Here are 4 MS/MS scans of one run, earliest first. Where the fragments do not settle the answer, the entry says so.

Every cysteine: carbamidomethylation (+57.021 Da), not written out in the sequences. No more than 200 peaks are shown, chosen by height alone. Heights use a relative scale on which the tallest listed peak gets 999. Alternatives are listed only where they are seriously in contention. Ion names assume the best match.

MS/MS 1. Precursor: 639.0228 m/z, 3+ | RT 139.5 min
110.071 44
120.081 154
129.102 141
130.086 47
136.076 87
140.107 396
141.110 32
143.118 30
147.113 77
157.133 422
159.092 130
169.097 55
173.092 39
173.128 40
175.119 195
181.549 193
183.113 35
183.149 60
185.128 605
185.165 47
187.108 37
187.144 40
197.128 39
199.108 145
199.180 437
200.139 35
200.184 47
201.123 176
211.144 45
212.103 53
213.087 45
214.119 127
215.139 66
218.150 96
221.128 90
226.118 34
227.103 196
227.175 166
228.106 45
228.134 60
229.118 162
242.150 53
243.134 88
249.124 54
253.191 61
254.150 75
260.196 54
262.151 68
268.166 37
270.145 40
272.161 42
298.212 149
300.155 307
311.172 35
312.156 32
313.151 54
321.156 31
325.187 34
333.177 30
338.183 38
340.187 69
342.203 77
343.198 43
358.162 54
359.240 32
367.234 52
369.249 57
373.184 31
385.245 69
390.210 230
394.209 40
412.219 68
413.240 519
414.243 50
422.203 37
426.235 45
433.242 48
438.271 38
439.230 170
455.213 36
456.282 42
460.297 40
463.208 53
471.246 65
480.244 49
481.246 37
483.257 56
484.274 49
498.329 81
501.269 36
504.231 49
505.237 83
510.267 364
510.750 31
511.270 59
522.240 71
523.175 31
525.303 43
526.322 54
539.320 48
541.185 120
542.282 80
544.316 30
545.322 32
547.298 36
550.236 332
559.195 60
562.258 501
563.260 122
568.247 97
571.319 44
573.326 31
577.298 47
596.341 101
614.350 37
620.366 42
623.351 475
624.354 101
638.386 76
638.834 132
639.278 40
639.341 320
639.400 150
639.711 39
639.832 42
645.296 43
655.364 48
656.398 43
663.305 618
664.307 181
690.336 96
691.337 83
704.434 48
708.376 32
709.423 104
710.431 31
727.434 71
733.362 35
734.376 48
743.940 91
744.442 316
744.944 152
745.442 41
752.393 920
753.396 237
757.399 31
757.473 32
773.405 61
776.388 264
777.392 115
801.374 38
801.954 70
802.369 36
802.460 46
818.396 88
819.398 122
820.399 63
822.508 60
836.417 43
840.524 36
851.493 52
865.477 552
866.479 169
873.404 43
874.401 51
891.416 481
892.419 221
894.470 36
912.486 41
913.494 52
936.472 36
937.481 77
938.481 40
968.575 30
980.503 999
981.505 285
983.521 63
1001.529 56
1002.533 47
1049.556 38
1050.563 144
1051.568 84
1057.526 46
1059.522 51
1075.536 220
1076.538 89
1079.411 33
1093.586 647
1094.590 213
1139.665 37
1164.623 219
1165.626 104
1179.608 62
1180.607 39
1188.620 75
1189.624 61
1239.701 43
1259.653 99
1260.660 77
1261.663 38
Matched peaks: 175.12 = y1, 262.15 = y2, 390.21 = y3, 505.24 = y4, 562.26 = y5, 663.31 = y6, 776.39 = y7, 891.42 = y8, 1075.54 = y9, 1188.62 = y10, 1259.65 = y11, 227.18 = b2, 385.25 = b4, 456.28 = b5, 656.40 = b7, 727.43 = b8, 840.52 = b9, 1139.67 = b11, 373.18 = y3-NH3, 645.30 = y6-H2O, 873.40 = y8-H2O, 1057.53 = y9-H2O, 757.40 = y14-NH3^2+, 367.23 = b4-H2O, 438.27 = b5-H2O, 539.32 = b6-H2O, 709.42 = b8-H2O, 822.51 = b9-H2O, 199.18 = a2, 254.15 = int. IGT-H2O, 272.16 = int. IGT, 343.20 = int. IGTA, 369.25 = int. ALK(prop), 413.24 = int. LK(prop)D, 484.27 = int. ALK(prop)D, 526.32 = int. LK(prop)DL, 200.18 = a2 iso1, 414.24 = int. LK(prop)D iso1, 563.26 = y5 iso1, 664.31 = y6 iso1, 710.43 = b8-H2O iso1, 777.39 = y7 iso1, 892.42 = y8 iso1, 1076.54 = y9 iso1, 1189.62 = y10 iso1, 1260.66 = y11 iso1, 1261.66 = y11 iso2
Sequence: LIGTATVALK(prop)DLTGDQSR
Match probability: 90%
PTMs: propionylation on K10
Protein match: Myoferlin (MYOF, Q9NZM1)
Protein's organism: Homo sapiens
Order not shown by the fragments: G3-T4, T6-V7

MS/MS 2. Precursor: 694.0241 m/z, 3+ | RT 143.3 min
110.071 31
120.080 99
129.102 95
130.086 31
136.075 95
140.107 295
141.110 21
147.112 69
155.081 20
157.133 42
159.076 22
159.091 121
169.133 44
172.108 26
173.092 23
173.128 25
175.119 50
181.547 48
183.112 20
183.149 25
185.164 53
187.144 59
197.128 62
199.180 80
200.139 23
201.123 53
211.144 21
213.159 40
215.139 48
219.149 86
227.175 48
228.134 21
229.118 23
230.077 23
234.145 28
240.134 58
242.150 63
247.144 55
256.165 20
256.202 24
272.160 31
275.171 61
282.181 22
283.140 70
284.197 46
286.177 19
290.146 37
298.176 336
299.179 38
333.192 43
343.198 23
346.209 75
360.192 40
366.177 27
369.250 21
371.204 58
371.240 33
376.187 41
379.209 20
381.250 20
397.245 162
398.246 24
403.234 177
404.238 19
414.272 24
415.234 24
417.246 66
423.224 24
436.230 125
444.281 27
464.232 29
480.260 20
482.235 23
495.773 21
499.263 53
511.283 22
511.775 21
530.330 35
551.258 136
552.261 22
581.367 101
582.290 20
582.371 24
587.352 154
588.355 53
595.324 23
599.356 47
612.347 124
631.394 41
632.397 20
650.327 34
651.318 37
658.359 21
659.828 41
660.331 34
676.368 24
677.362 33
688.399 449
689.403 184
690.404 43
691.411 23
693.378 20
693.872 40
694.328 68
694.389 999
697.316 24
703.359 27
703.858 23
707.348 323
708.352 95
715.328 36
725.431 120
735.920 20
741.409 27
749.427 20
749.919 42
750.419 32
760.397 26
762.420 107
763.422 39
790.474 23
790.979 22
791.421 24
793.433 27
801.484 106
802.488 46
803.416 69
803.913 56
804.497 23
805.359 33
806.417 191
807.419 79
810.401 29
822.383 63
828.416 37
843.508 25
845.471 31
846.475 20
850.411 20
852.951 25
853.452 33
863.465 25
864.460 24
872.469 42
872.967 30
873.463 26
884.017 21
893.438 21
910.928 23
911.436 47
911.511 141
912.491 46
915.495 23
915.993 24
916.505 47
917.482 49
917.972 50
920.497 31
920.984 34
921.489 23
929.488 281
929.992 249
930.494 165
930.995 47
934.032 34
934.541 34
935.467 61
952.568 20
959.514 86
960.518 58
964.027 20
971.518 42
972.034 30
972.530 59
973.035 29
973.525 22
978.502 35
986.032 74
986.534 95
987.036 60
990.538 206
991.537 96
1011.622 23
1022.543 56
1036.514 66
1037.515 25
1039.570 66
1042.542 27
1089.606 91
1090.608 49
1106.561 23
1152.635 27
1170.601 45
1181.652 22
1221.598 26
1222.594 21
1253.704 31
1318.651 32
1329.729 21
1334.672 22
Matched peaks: 147.11 = y1, 333.19 = y2, 464.23 = y3, 822.38 = y6, 935.47 = y7, 1036.51 = y8, 1221.60 = y10, 1318.65 = y11, 659.83 = y11^2+, 403.23 = b3, 599.36 = b5, 762.42 = b6, 129.10 = y1-H2O, 130.09 = y1-NH3, 805.36 = y6-NH3, 651.32 = y11-NH3^2+, 120.08 = F immonium, 136.08 = Y immonium, 159.09 = W immonium, 404.24 = b3 iso1, 660.33 = y11^2+ iso1, 763.42 = b6 iso1, 1037.52 = y8 iso1, 1222.59 = y10 iso1
Sequence: FAK(prop)PVYPGQTLQTEMWK
Match probability: 75%

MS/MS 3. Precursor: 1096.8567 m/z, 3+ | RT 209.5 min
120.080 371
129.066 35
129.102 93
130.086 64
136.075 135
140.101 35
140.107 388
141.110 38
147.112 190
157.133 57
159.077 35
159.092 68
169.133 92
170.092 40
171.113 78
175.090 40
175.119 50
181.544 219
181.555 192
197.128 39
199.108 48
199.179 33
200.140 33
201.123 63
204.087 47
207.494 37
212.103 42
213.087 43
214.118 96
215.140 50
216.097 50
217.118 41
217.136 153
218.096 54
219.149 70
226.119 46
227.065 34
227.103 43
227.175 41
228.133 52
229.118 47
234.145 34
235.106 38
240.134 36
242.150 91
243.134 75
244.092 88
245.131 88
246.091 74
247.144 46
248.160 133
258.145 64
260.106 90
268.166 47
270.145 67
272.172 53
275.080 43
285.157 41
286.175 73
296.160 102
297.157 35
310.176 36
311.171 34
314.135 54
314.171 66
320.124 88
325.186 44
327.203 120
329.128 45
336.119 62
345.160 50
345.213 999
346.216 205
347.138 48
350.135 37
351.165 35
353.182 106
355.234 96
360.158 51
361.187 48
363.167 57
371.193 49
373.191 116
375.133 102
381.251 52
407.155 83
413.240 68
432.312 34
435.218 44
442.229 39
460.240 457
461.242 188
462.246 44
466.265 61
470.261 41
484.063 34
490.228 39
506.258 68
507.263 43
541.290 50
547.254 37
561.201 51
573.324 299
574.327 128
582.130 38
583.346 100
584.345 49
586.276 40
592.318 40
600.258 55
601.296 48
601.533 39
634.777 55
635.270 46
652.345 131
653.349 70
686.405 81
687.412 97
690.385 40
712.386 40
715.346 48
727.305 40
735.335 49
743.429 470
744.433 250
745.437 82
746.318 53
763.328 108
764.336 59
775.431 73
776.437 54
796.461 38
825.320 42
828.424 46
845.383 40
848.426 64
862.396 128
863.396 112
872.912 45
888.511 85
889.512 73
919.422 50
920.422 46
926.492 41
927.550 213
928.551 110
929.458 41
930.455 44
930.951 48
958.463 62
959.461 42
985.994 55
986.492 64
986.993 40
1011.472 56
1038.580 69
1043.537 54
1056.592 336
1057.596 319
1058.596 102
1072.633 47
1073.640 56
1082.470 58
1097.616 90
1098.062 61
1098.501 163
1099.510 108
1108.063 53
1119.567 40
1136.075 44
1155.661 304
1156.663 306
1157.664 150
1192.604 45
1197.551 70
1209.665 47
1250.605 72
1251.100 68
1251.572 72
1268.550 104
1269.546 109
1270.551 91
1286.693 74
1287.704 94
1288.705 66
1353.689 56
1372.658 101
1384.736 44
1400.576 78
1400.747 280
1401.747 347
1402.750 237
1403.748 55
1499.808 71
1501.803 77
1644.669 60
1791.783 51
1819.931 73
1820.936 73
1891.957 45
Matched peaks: 147.11 = y1, 248.16 = y2, 345.21 = y3, 460.24 = y4, 573.32 = y5, 686.41 = y6, 743.43 = y7, 927.55 = y8, 1056.59 = y9, 1155.66 = y10, 1286.69 = y11, 1400.75 = y12, 1499.81 = y13, 245.13 = b2, 373.19 = b3, 547.25 = b5, 763.33 = b7, 862.40 = b8, 919.42 = b9, 1268.55 = b12, 129.10 = y1-H2O, 130.09 = y1-NH3, 327.20 = y3-H2O, 442.23 = y4-H2O, 1038.58 = y9-H2O, 217.14 = a2, 735.34 = a7, 129.07 = int. AG, 171.11 = int. GI, 199.11 = int. PT, 199.18 = int. II-CO, 201.12 = int. EV-CO, 213.09 = int. DP, 214.12 = int. VN, 216.10 = int. QS, 218.10 = int. NM-CO, 219.15 = int. FV-CO, 227.18 = int. II, 229.12 = int. EV, 242.15 = int. K(prop)G, 244.09 = int. AGD, 246.09 = int. NM, 247.14 = int. FV, 260.11 = int. MQ, 286.18 = int. EK(prop)-CO, 296.16 = int. EK(prop)-H2O, 314.14 = int. DPT, 314.17 = int. EK(prop), 320.12 = int. GDF, 329.13 = int. MQS-H2O, 336.12 = int. GYD, 345.16 = int. VNM, 347.14 = int. MQS, 350.14 = int. YDA, 353.18 = int. EK(prop)G-H2O, 355.23 = int. K(prop)GI, 360.16 = int. MVE, 361.19 = int. FVN, 371.19 = int. EK(prop)G, 375.13 = int. MAGD, 407.16 = int. GYDA, 413.24 = int. VEK(prop), 470.26 = int. VEK(prop)G, 120.08 = F immonium, 136.08 = Y immonium, 346.22 = y3 iso1, 461.24 = y4 iso1, 462.25 = y4 iso2, 574.33 = y5 iso1, 744.43 = y7 iso1, 745.44 = y7 iso2, 764.34 = b7 iso1, 863.40 = b8 iso1, 920.42 = b9 iso1, 928.55 = y8 iso1, 1057.60 = y9 iso1, 1058.60 = y9 iso2, 1156.66 = y10 iso1, 1157.66 = y10 iso2, 1269.55 = b12 iso1, 1270.55 = b12 iso2, 1287.70 = y11 iso1, 1288.71 = y11 iso2, 1401.75 = y12 iso1, 1402.75 = y12 iso2, 1403.75 = y12 iso3
Sequence: IMQSSSEVGYDAMAGDFVNMVEK(prop)GIIDPTK
Match probability: 90%
PTMs: propionylation on K23
Protein match: 60 kDa heat shock protein, mitochondrial (HSPD1, P10809)
Protein's organism: Homo sapiens
Order not shown by the fragments: I1-M2, S6-E7, Y10-A12, M13-F17

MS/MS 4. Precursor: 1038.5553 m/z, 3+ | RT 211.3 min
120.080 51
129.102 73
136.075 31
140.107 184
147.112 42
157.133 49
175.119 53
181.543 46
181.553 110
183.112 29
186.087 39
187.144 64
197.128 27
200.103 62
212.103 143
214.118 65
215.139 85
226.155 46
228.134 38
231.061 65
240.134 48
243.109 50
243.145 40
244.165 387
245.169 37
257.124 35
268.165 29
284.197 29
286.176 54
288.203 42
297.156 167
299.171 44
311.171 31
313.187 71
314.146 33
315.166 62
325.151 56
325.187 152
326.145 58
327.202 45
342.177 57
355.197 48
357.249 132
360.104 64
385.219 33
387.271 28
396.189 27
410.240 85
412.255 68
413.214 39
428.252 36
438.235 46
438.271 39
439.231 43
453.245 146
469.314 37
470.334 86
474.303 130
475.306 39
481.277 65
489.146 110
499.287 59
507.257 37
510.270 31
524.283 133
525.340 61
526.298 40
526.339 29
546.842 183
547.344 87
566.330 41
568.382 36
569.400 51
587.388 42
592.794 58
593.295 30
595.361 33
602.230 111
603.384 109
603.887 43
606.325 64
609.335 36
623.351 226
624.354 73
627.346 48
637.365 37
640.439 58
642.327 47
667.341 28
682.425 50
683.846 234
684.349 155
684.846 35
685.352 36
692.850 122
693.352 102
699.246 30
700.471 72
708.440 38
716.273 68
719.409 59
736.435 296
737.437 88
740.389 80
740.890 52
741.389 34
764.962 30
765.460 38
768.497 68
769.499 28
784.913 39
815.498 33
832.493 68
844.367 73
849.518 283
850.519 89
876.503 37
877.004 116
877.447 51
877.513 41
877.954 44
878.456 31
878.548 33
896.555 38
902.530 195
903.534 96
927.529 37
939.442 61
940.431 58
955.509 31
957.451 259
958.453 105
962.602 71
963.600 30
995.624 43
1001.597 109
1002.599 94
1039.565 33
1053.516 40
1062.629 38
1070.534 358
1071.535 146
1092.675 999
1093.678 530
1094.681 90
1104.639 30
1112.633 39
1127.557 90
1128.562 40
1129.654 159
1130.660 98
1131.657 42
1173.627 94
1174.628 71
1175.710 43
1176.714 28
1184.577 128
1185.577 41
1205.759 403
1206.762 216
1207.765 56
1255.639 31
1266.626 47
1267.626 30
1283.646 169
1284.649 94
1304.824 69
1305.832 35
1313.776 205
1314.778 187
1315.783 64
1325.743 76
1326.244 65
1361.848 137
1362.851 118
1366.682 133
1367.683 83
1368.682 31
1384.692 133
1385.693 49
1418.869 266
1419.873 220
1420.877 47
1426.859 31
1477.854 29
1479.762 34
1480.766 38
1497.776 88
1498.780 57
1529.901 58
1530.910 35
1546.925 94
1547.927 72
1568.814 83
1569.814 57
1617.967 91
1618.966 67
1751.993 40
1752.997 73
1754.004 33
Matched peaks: 175.12 = y1, 288.20 = y2, 387.27 = y3, 474.30 = y4, 587.39 = y5, 700.47 = y6, 815.50 = y7, 902.53 = y8, 1001.60 = y9, 1129.65 = y10, 1313.78 = y11, 1426.86 = y12, 1751.99 = y15, 876.50 = y15^2+, 1112.63 = y10-NH3, 355.20 = b3-H2O, 120.08 = F immonium, 136.08 = Y immonium, 475.31 = y4 iso1, 903.53 = y8 iso1, 1002.60 = y9 iso1, 1130.66 = y10 iso1, 1131.66 = y10 iso2, 1314.78 = y11 iso1, 1315.78 = y11 iso2, 1753.00 = y15 iso1, 1754.00 = y15 iso2
Sequence: STK(prop)TGTAYTFFTPNNIK(prop)QVSDLISVLR
Match probability: 35%

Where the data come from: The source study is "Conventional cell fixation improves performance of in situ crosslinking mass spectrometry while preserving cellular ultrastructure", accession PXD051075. The study covers Escherichia coli and Homo sapiens. Experimental condition: strain: A549; material: cells; treatment: 4% formaldehyde fixation; dose: 1 mM labeling reagent; time: 30 min labeling; medium: Ham's F-12K with 10% FBS. Proteins were proteolysed with trypsin. Recorded with HCD fragmentation (instrument: Orbitrap Eclipse).